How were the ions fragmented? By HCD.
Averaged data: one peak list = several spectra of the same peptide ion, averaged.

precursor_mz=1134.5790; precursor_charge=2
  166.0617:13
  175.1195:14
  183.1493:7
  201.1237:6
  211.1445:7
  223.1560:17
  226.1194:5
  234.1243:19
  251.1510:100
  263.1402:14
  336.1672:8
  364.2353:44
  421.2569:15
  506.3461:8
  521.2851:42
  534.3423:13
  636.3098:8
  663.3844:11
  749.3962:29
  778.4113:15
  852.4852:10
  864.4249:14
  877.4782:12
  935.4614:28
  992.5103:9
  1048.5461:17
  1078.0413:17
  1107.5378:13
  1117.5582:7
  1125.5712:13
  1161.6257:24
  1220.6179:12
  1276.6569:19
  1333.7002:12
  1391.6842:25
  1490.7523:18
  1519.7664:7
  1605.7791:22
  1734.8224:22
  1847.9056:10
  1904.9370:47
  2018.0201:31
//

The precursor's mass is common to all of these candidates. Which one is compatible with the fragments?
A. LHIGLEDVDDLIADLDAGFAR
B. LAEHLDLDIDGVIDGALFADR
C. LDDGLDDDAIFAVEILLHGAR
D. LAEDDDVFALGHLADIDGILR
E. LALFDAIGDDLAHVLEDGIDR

Answer A: LHIGLEDVDDLIADLDAGFAR. How many b and y ions match? 29 for A, 5 for B, 2 for C, 2 for D and 2 for E.

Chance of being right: 99%
Peak identities: 175.12 y1 | 223.16 a2 | 251.15 b2 | 364.24 b3 | 421.26 b4 | 506.35 a5 | 521.29 y5 | 534.34 b5 | 636.31 y6 | 663.38 b6 | 749.40 y7 | 778.41 b7 | 864.42 y8 | 877.48 b8 | 935.46 y9 | 992.51 b9 | 1048.55 y10 | 1078.04 y20++ | 1107.54 b10 | 1125.57 parent-H2O++ | 1161.63 y11 | 1220.62 b11 | 1276.66 y12 | 1333.70 b12 | 1391.68 y13 | 1490.75 y14 | 1519.77 b14 | 1605.78 y15 | 1734.82 y16 | 1847.91 y17 | 1904.94 y18 | 2018.02 y19